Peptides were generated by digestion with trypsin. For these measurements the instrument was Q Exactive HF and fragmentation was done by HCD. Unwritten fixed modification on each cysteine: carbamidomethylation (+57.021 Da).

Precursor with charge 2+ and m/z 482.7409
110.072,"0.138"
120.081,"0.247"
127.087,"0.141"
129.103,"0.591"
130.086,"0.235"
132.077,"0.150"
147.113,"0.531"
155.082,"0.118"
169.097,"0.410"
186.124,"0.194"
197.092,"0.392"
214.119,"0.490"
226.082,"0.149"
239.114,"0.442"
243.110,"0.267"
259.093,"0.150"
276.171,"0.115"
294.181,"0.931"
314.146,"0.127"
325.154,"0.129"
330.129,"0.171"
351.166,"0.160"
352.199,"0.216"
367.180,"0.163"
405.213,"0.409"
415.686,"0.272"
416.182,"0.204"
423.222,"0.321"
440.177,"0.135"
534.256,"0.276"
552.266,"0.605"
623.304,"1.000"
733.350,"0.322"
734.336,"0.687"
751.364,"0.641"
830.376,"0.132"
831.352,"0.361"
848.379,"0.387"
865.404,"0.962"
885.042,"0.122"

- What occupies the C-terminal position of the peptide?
  K, lysine.

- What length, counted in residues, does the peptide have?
  It has 8 residues.

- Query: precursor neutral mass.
  The calculation (m/z − 1.00728) × 2 returns 963.467 Da.

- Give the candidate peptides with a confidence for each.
  VNQAEEFK, confident

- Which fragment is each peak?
  immonium F at 120.081, y(1)-H2O+ at 129.103, y(1)-NH3+ at 130.086, y(1)+ at 147.113, a(2)+ at 186.124, b(2)-NH3+ at 197.092, b(2)+ at 214.119, internal-NQ at 243.110, internal-EE at 259.093, y(2)-H2O+ at 276.171, y(2)+ at 294.181, internal-NQA at 314.146, b(3)-NH3+ at 325.154, internal-AEE at 330.129, y(6)-H2O++ at 367.180, y(3)-H2O+ at 405.213, y(3)+ at 423.222, y(4)-H2O+ at 534.256, y(4)+ at 552.266, y(5)+ at 623.304, y(6)-H2O+ at 733.350, y(6)-NH3+ at 734.336, y(6)+ at 751.364, y(7)-NH3+ at 848.379, y(7)+ at 865.404